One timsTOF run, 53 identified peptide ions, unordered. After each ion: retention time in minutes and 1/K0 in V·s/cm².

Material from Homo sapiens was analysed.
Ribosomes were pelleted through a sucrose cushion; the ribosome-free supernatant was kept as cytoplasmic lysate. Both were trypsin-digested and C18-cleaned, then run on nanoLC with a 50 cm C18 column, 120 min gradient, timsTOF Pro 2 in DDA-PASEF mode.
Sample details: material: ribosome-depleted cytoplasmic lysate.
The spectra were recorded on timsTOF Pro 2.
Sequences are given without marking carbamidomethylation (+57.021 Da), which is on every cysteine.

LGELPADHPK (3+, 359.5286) RT 25.2 min; 1/K0 = 0.702
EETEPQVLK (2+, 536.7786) RT 30.6 min; 1/K0 = 0.842
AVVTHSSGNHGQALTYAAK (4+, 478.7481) RT 19.6 min; 1/K0 = 0.843
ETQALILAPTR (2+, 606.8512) RT 59.3 min; 1/K0 = 0.905
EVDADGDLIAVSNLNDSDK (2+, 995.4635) RT 71.7 min; 1/K0 = 1.144
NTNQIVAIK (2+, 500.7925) RT 36.7 min; 1/K0 = 0.869
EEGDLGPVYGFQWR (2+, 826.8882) RT 84.9 min; 1/K0 = 1.049
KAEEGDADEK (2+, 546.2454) RT 1.4 min; 1/K0 = 0.837
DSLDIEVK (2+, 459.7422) RT 48.7 min; 1/K0 = 0.800
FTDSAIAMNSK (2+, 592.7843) RT 39.1 min; 1/K0 = 0.892
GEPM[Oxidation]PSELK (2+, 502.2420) RT 22.5 min; 1/K0 = 0.814
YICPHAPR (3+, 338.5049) RT 19.8 min; 1/K0 = 0.709
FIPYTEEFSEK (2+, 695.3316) RT 66.2 min; 1/K0 = 0.976
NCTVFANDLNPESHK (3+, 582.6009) RT 47.7 min; 1/K0 = 0.863
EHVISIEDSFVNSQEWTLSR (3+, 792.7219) RT 87.0 min; 1/K0 = 0.927
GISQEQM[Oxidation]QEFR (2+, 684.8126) RT 27.5 min; 1/K0 = 0.951
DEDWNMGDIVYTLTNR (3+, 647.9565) RT 104.6 min; 1/K0 = 0.889
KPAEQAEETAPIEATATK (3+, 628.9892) RT 30.2 min; 1/K0 = 0.907
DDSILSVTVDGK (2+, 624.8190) RT 69.0 min; 1/K0 = 0.916
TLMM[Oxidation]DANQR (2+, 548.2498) RT 20.5 min; 1/K0 = 0.849
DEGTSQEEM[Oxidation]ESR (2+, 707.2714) RT 9.4 min; 1/K0 = 0.925
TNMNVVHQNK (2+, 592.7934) RT 12.3 min; 1/K0 = 0.909
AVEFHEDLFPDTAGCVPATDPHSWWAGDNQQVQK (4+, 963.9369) RT 88.9 min; 1/K0 = 0.988
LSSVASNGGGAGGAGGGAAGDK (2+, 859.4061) RT 18.0 min; 1/K0 = 1.028
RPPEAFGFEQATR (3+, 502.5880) RT 46.0 min; 1/K0 = 0.757
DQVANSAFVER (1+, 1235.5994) RT 38.5 min; 1/K0 = 1.532
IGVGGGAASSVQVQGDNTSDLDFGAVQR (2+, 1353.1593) RT 74.2 min; 1/K0 = 1.311
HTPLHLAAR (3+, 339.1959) RT 17.1 min; 1/K0 = 0.713
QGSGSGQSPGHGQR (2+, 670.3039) RT 3.4 min; 1/K0 = 0.911
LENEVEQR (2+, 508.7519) RT 14.7 min; 1/K0 = 0.833
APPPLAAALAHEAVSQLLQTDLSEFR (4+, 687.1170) RT 104.9 min; 1/K0 = 0.937
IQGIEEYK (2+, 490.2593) RT 33.4 min; 1/K0 = 0.817
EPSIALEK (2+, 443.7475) RT 37.5 min; 1/K0 = 0.778
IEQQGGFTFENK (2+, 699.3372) RT 45.8 min; 1/K0 = 0.959
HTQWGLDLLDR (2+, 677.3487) RT 75.5 min; 1/K0 = 0.979
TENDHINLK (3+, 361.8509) RT 17.4 min; 1/K0 = 0.701
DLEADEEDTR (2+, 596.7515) RT 21.1 min; 1/K0 = 0.907
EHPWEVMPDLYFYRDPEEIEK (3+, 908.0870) RT 90.6 min; 1/K0 = 0.983
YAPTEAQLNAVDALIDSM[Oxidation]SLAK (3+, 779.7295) RT 101.0 min; 1/K0 = 0.981
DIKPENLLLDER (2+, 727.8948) RT 68.8 min; 1/K0 = 1.016
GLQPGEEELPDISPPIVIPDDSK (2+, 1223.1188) RT 100.3 min; 1/K0 = 1.257
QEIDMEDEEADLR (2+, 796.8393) RT 52.8 min; 1/K0 = 1.022
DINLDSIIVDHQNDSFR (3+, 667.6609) RT 84.7 min; 1/K0 = 0.855
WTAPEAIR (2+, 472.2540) RT 49.1 min; 1/K0 = 0.824
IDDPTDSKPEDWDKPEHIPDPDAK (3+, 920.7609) RT 51.3 min; 1/K0 = 0.970
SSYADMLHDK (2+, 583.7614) RT 35.8 min; 1/K0 = 0.916
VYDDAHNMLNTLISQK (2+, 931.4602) RT 75.3 min; 1/K0 = 1.150
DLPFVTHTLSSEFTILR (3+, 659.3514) RT 104.1 min; 1/K0 = 0.845
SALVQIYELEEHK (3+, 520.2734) RT 68.1 min; 1/K0 = 0.804
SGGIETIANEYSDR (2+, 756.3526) RT 54.6 min; 1/K0 = 0.976
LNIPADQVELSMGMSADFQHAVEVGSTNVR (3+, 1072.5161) RT 101.3 min; 1/K0 = 1.109
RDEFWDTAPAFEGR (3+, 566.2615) RT 68.5 min; 1/K0 = 0.794
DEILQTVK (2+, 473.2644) RT 42.3 min; 1/K0 = 0.807